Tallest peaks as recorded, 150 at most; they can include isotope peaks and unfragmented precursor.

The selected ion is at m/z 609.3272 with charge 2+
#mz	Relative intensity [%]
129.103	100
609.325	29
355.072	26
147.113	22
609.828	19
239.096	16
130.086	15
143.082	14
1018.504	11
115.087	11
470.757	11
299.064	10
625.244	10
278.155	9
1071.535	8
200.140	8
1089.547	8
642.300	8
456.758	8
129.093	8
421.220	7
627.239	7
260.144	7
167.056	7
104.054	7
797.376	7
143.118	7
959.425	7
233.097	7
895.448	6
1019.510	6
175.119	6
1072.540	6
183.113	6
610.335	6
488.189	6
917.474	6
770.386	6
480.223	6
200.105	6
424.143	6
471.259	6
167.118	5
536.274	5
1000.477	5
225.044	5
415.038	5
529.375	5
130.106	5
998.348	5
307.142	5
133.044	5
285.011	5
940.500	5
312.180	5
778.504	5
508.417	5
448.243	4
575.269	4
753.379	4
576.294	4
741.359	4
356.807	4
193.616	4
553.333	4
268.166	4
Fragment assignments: 147.113 (y1 +K) | 278.155 (y2 +M) | 917.474 (y7) | 1018.504 (y8 +T) | 1089.547 (y9 +A) | 200.140 (b2 +KA) | 770.386 (b6) | 421.220 (b7^2 +A) | 940.500 (b8 +V) | 470.757 (b8^2) | 1071.535 (b9 +M) | 536.274 (b9^2) | 129.103 (y1-H2O) | 130.086 (y1-NH3) | 260.144 (y2-H2O) | 183.113 (b2-NH3) | 753.379 (b6-NH3) | 609.325 (precursor^2) | 104.054 (immonium M) | 130.106 (y1-H2O M+1) | 471.259 (b8^2 M+1) | 609.828 (precursor^2 M+1) | 610.335 (precursor^2 M+2) | 1019.510 (y8 M+1) | 1072.540 (b9 M+1)
Possible peptides:
#1 KATFQH(+57.02)AVMK - 70%
#2 anything else - 30%
Precursor neutral mass: 1216.640 Da

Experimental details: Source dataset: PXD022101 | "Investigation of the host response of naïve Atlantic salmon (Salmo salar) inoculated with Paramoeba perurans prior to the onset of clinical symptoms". Source organism: Salmo salar. Conditions of this sample: material: blood serum. Digest: trypsin. Setup: Q Exactive, HCD.